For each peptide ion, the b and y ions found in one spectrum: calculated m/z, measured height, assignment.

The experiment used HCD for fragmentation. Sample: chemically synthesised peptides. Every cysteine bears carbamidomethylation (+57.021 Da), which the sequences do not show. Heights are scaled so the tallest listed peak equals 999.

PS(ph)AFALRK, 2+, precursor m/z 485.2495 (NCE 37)
147.113 140 y1+
244.171 40 y4++
265.058 170 b2+
303.214 150 y2+
317.705 270 y5++
416.298 380 y3+
487.335 999 y4+
634.404 629 y5+
705.441 559 y6+
872.439 40 y7+

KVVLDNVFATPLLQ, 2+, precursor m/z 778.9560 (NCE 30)
147.076 989 y1+
260.160 999 y2+
327.239 50 b3+
440.323 60 b4+
458.269 40 b8++
470.297 919 y4+
493.787 40 b9++
544.311 90 b10++
555.350 100 b5+
571.345 180 y5+
592.837 110 b11++
642.382 30 y6+
669.393 50 b6+
768.461 310 b7+
915.530 200 b8+
986.567 250 b9+
1087.615 789 b10+
1184.667 40 b11+
1297.751 400 b12+
1410.836 160 b13+

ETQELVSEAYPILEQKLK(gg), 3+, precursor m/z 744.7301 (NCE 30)
231.098 30 b2+
261.156 250 y1+
359.156 80 b3+
374.240 140 y2+
436.764 30 y6++
488.199 140 b4+
502.335 220 y3+
541.832 819 y8++
601.283 150 b5+
623.364 200 y9++
630.393 240 y4+
700.351 180 b6+
723.404 20 y11++
759.436 450 y5+
766.920 50 y12++
787.383 40 b7+
816.454 50 y13++
872.520 709 y6+
916.426 40 b8+
985.604 170 y7+
987.463 210 b9+
1082.657 999 y8+
1150.526 50 b10+
1245.720 80 y9+
1316.757 30 y10+
1532.832 20 y12+

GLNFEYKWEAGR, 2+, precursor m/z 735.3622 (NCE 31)
171.113 270 b2+
175.119 100 y1+
232.140 120 y2+
285.156 539 b3+
303.178 380 y3+
373.701 30 y6++
432.220 470 y4+
455.233 90 y7++
519.754 60 y8++
561.267 100 b5+
593.288 310 y9++
618.299 999 y5+
650.309 599 y10++
706.852 90 y11++
724.330 60 b6+
746.394 609 y6+
852.425 20 b7+
909.458 959 y7+
1038.500 719 y8+
1167.547 50 b9+
1185.569 380 y9+
1238.584 10 b10+
1299.612 200 y10+

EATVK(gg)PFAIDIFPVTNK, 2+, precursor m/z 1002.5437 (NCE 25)
261.156 20 y2+
302.135 60 b3+
362.203 60 y3+
401.203 50 b4+
558.325 230 y5+
643.341 410 b5+
705.393 80 y6+
802.446 270 y13++
818.477 30 y7+
851.980 50 y14++
902.504 80 y15++
933.504 90 y8+
958.499 30 b8+
1046.588 90 y9+
1117.625 60 y10+
1361.746 999 y12+
1446.763 60 b12+
1603.884 80 y13+

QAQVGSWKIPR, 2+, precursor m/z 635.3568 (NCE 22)
175.119 77 y1+
200.103 230 b2+
272.172 999 y2+
328.162 384 b3+
385.256 307 y3+
427.230 384 b4+
513.351 154 y4+
535.809 615 y9++
571.327 307 y10++
699.430 154 y5+
786.462 154 y6+
843.484 999 y7+
885.458 154 b8+
942.552 615 y8+
998.542 384 b9+
1070.611 384 y9+

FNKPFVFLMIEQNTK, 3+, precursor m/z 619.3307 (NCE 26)
262.119 20 b2+
362.203 50 y3+
366.698 90 y6++
367.205 20 b6++
390.214 30 b3+
432.218 90 y7++
440.739 90 b7++
488.760 70 y8++
490.262 110 y4+
497.281 120 b8++
562.802 80 b9++
619.305 999 y5+
634.335 20 b5+
732.389 609 y6+
733.403 340 b6+
797.937 40 y13++
854.958 20 y14++
863.429 629 y7+
880.472 320 b7+
976.513 160 y8+
993.556 250 b8+
1123.582 40 y9+
1124.596 150 b9+

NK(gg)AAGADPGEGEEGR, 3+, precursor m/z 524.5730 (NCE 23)
232.140 20 y2+
338.648 20 y6++
357.188 80 b2+
361.183 50 y3+
371.678 80 b7++
415.686 999 y8++
420.204 50 b8++
428.225 50 b3+
448.715 60 b9++
473.199 90 y9++
490.226 40 y4+
499.262 70 b4+
513.236 100 b10++
537.228 30 y11++
541.747 20 b11++
547.247 390 y5+
556.284 20 b5+
572.747 20 y12++
606.268 10 b12++
608.265 30 y13++
627.321 80 b6+
676.290 90 y6+
733.311 140 y7+
742.348 519 b7+
830.364 130 y8+
896.422 60 b9+